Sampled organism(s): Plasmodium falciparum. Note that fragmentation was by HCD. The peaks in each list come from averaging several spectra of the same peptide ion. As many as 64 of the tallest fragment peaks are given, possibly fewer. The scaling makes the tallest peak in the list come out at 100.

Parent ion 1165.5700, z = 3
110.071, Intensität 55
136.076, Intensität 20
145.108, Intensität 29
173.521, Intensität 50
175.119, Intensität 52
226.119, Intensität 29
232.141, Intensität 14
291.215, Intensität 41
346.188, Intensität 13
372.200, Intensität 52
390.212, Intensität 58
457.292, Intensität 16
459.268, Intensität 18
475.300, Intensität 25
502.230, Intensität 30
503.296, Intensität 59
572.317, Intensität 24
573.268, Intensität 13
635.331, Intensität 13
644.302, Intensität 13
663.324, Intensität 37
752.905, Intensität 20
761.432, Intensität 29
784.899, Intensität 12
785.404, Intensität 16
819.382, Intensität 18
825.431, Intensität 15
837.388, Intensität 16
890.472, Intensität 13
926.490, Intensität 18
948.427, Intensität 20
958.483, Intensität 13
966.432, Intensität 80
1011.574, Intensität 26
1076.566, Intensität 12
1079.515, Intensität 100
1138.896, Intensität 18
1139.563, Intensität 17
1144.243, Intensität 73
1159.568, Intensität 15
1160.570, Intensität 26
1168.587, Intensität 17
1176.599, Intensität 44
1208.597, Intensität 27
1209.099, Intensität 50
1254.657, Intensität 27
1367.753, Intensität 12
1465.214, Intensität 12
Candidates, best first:
1. [iTRAQ4plex]-SGTIC[Carbamidomethyl]SSELPGAFEAAGFHLNEHLYNM[Oxidation]IIR [fairly high]
Modifications: an iTRAQ 4-plex tag on the N-terminus, carbamidomethylation on C5 and oxidation on M27
Share of listed intensity explained: 77%
Stretches of unproven order: G2-T3, P10-F18, H19-L24, Y25-I29
Peak annotations: 110.071 immonium H | 136.076 immonium Y | 145.108 tag ion | 175.119 y1+ | 226.119 internal PGA | 232.141 b1+ | 372.200 b3-H2O+ | 390.212 b3+ | 475.300 a4+ | 502.230 internal PGAFE | 503.296 b4+ | 573.268 internal PGAFEA | 635.331 a5+ | 663.324 b5+ | 752.905 y12-CH4SO++ | 761.432 y6-CH4SO+ | 784.899 y12++ | 785.404 y12++ isotope | 819.382 b7-H2O+ | 825.431 y6+ | 837.388 b7+ | 948.427 b8-H2O+ | 966.432 b8+ | 1011.574 y8-CH4SO+ | 1079.515 b9+ | 1144.243 parent-CH4SO+++ | 1159.568 parent-H2O+++ | 1176.599 y21-CH4SO++ | 1208.597 y21++ | 1209.099 y21++ isotope | 1254.657 y10-CH4SO+ | 1367.753 y11-CH4SO+